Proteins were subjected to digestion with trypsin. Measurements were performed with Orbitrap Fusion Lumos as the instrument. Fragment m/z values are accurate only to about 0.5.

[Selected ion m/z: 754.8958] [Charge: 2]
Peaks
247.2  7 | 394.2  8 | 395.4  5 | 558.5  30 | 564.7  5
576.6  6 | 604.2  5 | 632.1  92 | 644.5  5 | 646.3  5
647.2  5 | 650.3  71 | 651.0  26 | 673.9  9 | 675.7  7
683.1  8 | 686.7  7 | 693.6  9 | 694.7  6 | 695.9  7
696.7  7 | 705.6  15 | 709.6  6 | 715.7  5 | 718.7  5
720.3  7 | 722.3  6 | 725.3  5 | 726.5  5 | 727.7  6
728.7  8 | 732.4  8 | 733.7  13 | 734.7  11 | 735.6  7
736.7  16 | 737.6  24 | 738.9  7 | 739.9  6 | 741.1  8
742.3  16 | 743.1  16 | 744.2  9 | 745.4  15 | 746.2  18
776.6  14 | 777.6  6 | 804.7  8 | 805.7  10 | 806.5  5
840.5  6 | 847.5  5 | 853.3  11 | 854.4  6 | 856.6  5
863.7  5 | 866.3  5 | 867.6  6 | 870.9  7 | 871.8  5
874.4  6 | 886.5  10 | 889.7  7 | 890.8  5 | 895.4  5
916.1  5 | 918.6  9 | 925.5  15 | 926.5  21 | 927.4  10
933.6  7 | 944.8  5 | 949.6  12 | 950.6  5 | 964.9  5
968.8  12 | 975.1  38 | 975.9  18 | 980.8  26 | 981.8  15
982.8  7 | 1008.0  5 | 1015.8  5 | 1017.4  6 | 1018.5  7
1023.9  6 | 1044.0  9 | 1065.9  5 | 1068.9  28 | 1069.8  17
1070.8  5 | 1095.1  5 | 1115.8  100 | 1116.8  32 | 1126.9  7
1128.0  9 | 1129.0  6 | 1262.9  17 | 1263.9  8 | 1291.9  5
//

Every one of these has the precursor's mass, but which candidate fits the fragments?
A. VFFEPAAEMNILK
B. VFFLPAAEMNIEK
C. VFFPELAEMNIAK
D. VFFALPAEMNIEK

Choice C, VFFPELAEMNIAK. The number of matched b and y ions is 8 for A, 10 for B, 15 for C and 9 for D.

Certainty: 99%
Assignments:
576.6: y5
705.6: y6
776.6: y7
889.7: y8
1115.8: y10
1262.9: y11
632.1: y11²⁺
733.7: b6
804.7: b7
933.6: b8
1291.9: b11
558.5: y5-H2O or y10²⁺
746.2: p-H2O²⁺
777.6: y7 iso1
890.8: y8 iso1
1116.8: y10 iso1